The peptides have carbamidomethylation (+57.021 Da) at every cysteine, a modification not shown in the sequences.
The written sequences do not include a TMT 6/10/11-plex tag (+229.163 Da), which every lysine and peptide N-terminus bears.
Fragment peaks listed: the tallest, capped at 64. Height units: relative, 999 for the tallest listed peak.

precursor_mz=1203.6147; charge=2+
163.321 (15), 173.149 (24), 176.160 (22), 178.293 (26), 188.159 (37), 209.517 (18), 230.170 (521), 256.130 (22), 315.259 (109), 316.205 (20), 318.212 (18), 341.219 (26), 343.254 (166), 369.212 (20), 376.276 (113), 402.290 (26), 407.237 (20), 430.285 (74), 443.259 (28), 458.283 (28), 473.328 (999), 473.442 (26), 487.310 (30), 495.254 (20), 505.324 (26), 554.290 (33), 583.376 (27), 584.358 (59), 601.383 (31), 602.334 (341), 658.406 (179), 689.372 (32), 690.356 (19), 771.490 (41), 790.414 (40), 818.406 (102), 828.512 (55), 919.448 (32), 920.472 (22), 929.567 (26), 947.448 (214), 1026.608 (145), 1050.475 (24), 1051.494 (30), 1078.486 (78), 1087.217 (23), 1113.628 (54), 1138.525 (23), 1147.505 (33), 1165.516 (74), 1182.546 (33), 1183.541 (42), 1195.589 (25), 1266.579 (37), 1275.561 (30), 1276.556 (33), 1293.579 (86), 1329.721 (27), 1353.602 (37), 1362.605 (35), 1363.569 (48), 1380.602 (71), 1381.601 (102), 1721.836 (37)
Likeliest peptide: LSGDSEEMSQSPTGLGQPK (0.99)
Intensity explained: 85% | Protein match: Bromodomain adjacent to zinc finger domain protein 2A (Baz2a, Q91YE5) | Taxon: Mus musculus
Annotation:
376.28 → y(1) +K
473.33 → y(2) +P
601.38 → y(3) +Q
658.41 → y(4) +G
771.49 → y(5) +L
828.51 → y(6) +G
929.57 → y(7) +T
1026.61 → y(8) +P
1113.63 → y(9) +S
343.25 → b(1) +L
430.29 → b(2) +S
487.31 → b(3) +G
602.33 → b(4) +D
689.37 → b(5) +S
818.41 → b(6) +E
947.45 → b(7) +E
1078.49 → b(8) +M
1165.52 → b(9) +S
1293.58 → b(10) +Q
1380.60 → b(11) +S
583.38 → y(3)-H2O
584.36 → y(3)-NH3
1147.51 → b(9)-H2O
1275.56 → b(10)-H2O
1276.56 → b(10)-NH3
1362.61 → b(11)-H2O
1363.57 → b(11)-NH3
315.26 → a(1)
402.29 → a(2)
790.41 → a(6)
919.45 → a(7)
256.13 → int PTG
369.21 → int PTGL
554.29 → int PTGLGQ
230.17 → intact tag
1381.60 → b(11) isotope

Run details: The study covers Homo sapiens and Mus musculus. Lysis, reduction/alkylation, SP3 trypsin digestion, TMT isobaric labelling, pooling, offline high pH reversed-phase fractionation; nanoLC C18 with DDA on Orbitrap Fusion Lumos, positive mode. Sample conditions: method: TMT isobaric labelling, high pH reversed-phase fractionation, nanoLC-MS/MS DDA; fraction: fraction 10. Protein cleavage by trypsin. The spectra were recorded with HCD fragmentation.